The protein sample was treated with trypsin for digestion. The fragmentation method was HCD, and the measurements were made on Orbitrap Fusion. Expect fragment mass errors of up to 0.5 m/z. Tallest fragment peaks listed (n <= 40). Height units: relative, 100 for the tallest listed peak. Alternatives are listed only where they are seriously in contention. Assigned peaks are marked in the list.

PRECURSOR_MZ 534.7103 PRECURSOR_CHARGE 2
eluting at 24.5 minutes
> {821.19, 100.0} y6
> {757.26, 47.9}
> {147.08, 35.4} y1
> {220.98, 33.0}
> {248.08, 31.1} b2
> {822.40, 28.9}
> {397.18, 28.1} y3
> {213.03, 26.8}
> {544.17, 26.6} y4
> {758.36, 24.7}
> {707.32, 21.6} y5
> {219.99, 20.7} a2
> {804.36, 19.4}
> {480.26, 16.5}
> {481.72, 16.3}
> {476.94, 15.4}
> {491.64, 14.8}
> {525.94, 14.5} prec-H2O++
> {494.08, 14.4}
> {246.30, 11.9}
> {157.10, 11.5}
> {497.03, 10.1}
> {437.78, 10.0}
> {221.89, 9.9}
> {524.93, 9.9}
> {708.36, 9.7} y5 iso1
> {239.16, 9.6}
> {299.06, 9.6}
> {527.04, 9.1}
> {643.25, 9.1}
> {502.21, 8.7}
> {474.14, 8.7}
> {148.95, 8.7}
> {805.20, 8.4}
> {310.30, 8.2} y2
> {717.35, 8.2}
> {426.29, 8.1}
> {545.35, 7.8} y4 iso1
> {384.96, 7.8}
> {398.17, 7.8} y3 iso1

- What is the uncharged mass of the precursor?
  In daltons, 1067.406, from (m/z − 1.00728) × 2.

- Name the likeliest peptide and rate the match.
  SC[Carbamidomethyl]NYM[Oxidation]SYK - 99%